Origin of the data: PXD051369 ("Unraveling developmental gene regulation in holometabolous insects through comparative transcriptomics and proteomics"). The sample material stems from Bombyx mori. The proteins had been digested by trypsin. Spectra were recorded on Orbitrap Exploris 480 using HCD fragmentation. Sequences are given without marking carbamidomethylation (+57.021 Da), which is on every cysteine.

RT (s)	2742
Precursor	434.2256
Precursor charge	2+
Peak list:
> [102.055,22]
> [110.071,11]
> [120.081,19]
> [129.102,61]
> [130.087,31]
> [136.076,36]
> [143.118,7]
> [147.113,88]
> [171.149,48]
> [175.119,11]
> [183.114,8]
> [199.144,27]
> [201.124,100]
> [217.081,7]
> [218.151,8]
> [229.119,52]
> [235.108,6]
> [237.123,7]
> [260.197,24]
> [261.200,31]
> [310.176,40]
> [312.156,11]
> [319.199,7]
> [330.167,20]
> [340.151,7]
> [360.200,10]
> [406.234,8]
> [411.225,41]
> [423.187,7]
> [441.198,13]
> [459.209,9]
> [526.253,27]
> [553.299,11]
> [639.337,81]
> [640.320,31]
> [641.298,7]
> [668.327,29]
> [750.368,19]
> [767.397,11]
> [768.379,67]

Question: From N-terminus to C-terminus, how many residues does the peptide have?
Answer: Residue count: 7.

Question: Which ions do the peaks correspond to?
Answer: [(102.055, "imm E"), (129.102, "y1-H2O"), (130.087, "y1-NH3"), (136.076, "imm Y"), (147.113, "y1"), (201.124, "a2"), (217.081, "int DT"), (229.119, "b2"), (310.176, "y2"), (312.156, "int LDT-H2O"), (330.167, "int LDT"), (411.225, "y3"), (459.209, "int ELDT"), (526.253, "y4"), (639.337, "y5"), (750.368, "y6-H2O"), (768.379, "y6")]

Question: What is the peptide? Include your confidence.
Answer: VELDTYK
How sure: 99%
Not ruled out: none in contention

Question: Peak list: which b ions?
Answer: b2.

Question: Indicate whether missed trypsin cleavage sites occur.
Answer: No, none.

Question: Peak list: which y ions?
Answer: y1, y2, y3, y4, y5 and y6.

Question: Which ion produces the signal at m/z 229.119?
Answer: That peak, m/z 229.119, is b2: the first 2 residues (VE), charge 1+.